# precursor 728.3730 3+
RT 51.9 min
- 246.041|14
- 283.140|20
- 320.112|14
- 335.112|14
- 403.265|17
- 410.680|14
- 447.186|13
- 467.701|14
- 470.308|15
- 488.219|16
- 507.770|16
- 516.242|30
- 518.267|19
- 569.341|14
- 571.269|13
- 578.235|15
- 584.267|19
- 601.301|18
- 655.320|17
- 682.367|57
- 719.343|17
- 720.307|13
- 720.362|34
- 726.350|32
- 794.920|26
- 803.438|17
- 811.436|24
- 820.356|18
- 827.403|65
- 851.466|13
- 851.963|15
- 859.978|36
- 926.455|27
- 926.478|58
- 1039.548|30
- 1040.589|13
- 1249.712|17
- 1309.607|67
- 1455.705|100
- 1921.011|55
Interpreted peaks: y5 = 655.320, y6 +A = 726.350, y7 +T = 827.403, y8 +V = 926.478, y9 +I = 1039.548, y11 +PL = 1249.712, y12²⁺ +N = 682.367, y14²⁺ +EI = 803.438, y15²⁺ +L = 859.978, y17 +AM = 1921.011, b5 = 578.235, b7 +EI = 820.356, y14-NH3²⁺ = 794.920, y15-NH3²⁺ = 851.466, y15-NH3²⁺ M+1 = 851.963
Peptide matches: {"DM(ox)AMLEINPLIVTADDHLR": "toss-up", "DMAM(ox)LEINPLIVTADDHLR": "toss-up"}
The peaks do not settle the modification site.
Protein's organism: Caulobacter vibrioides; Neutral mass: 2182.097 Da

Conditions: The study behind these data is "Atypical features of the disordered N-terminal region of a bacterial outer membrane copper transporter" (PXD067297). Biological source: Caulobacter vibrioides NA1000. Cleaved with trypsin. Which instrument? timsTOF Pro.